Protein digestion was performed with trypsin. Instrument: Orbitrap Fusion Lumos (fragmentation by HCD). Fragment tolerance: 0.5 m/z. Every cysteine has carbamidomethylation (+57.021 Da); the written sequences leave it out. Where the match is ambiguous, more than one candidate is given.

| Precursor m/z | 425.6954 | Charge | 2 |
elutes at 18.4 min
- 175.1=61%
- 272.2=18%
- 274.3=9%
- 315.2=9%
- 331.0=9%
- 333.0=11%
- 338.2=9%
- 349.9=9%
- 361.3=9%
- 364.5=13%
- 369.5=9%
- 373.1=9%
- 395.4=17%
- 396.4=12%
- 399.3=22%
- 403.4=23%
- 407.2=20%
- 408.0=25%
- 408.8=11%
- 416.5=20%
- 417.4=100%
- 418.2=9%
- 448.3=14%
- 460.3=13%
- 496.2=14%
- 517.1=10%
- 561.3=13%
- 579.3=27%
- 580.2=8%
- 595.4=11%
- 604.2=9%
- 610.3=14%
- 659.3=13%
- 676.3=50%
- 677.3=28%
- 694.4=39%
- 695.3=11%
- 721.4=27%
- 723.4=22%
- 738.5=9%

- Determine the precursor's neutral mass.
  849.376 Da, the result of (m/z minus 1.00728) times 2.

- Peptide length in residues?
  7 amino acid residues.

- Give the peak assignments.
  175.1 y1+ +R
448.3 y4+ +GTD
579.3 y5+ +M
694.4 y6+ +D
272.2 b2+ +RD
460.3 b4+ +MG
561.3 b5+ +T
676.3 b6+ +D
580.2 y5+ isotope
695.3 y6+ isotope

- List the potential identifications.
  1) RDMGTDR | 99%

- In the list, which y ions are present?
  y1, y4, y5 and y6.

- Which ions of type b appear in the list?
  b2, b4, b5 and b6.